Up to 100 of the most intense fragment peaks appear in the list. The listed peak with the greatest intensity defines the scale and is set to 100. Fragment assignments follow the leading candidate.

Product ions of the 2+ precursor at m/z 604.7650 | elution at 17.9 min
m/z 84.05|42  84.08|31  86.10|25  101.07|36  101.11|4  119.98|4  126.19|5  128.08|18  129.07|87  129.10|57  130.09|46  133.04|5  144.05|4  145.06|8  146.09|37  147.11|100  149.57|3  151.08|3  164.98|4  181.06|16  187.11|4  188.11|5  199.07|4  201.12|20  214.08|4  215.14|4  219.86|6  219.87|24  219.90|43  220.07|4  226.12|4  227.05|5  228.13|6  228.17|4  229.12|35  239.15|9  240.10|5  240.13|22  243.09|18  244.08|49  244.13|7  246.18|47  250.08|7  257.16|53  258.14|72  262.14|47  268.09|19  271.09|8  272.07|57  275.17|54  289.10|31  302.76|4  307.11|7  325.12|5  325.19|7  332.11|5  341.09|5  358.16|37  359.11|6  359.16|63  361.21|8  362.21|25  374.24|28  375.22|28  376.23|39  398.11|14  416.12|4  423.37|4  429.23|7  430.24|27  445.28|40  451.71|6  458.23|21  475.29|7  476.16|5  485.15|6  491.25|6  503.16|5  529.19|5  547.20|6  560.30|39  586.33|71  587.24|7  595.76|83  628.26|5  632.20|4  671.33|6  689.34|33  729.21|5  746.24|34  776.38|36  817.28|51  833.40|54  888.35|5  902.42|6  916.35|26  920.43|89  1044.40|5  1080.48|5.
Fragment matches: immonium E-H2O at 84.05 | immonium K-NH3 at 84.08 | a1 at 101.07 | immonium K at 101.11 | y1-H2O at 129.10 | y1-NH3 at 130.09 | immonium C(cam) at 133.04 | SG internal at 145.06 | y1 at 147.11 | VQ internal at 228.13 | y2-H2O at 257.16 | y2-NH3 at 258.14 | b2-H2O at 271.09 | b2-NH3 at 272.07 | y2 at 275.17 | b2 at 289.10 | SED internal at 332.11 | y3 at 374.24 | b4-NH3 at 416.12 | y4 at 445.28 | y9-H2O 2+ at 451.71 | b5-NH3 at 503.16 | y5 at 560.30 | p-H2O 2+ at 595.76 | b6-NH3 at 632.20 | y6-H2O at 671.33 | y6 at 689.34 | b7-H2O at 746.24 | y7 at 776.38 | b8-H2O at 817.28 | y8 at 833.40 | y9-H2O at 902.42 | b9-H2O at 916.35 | y9 at 920.43 | b10-H2O at 1044.40
Putative peptide: QC[+57.0215]SGSEDAVQK (prob. 99%)
Mods: carbamidomethylation on C2 | Chemical formula: C46H77N15O21S | Mass error: +1.3 ppm | Share of listed intensity explained: 53% | Bond coverage: 9 of 10 | From protein: Spectrin alpha chain (alpha-Spec, P13395) | Protein positions: 1569-1579 | Species: Drosophila melanogaster | Precursor neutral mass: 1207.515 Da | Order taken from the database: Q1-C2

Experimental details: Organism: Drosophila melanogaster. Cleaved with trypsin. For these measurements the instrument was Q Exactive HF and fragmentation was done by HCD.